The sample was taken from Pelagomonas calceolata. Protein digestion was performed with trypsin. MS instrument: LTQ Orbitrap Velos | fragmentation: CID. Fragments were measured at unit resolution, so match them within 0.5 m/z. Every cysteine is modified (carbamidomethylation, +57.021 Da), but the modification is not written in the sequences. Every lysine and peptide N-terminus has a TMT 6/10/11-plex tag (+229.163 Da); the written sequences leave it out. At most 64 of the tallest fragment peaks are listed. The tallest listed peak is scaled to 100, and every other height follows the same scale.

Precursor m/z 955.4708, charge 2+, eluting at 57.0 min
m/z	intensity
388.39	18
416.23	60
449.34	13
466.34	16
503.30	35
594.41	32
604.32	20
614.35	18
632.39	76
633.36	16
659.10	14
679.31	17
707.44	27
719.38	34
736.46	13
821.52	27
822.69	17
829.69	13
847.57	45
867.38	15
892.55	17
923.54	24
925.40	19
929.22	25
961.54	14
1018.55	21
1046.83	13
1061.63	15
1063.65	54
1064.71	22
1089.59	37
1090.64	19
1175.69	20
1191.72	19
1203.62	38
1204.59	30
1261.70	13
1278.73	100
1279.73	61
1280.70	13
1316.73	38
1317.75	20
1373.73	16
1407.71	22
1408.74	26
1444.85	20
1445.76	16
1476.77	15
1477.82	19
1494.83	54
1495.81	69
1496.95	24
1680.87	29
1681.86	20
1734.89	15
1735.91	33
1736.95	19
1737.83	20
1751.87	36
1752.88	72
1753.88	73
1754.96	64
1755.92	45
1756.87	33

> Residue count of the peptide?
Its length is 16 residues.

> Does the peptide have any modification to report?
Negative.

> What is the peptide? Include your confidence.
WSESQNGANLGAFGSR
Confidence: confident, 99%

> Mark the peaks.
y4 at 466.34 | y6 at 594.41 | y7 at 707.44 | y8 at 821.52 | y9 at 892.55 | y11 at 1063.65 | y12 at 1191.72 | y13 at 1278.73 | y14 at 1407.71 | y15 at 1494.83 | b1 at 416.23 | b2 at 503.30 | b3 at 632.39 | b4 at 719.38 | b5 at 847.57 | b6 at 961.54 | b7 at 1018.55 | b8 at 1089.59 | b9 at 1203.62 | b10 at 1316.73 | b11 at 1373.73 | b12 at 1444.85 | b15 at 1735.91 | y4-NH3 at 449.34 | y13-NH3 at 1261.70 | y15-H2O at 1476.77 | y15-NH3 at 1477.82 | b3-H2O at 614.35 | a1 at 388.39 | a3 at 604.32 | a8 at 1061.63 | a9 at 1175.69 | b3 M+1 at 633.36 | y8 M+1 at 822.69 | y11 M+1 at 1064.71 | b8 M+1 at 1090.64 | b9 M+1 at 1204.59 | y13 M+1 at 1279.73 | b10 M+1 at 1317.75 | b12 M+1 at 1445.76 | b15 M+1 at 1736.95

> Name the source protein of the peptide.
HSF-type DNA-binding domain-containing protein (PCAL00307_LOCUS7264, A0A7S3ZRT8), residues 375 to 390; number of other genes with the same peptide: 2.

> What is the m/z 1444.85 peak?
Ion b12 is the peak at m/z 1444.85: the first 12 residues (WSESQNGANLGA), charge 1+.

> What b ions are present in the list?
b1, b2, b3, b4, b5, b6, b7, b8, b9, b10, b11, b12 and b15.

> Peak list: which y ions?
y4, y6, y7, y8, y9, y11, y12, y13, y14 and y15.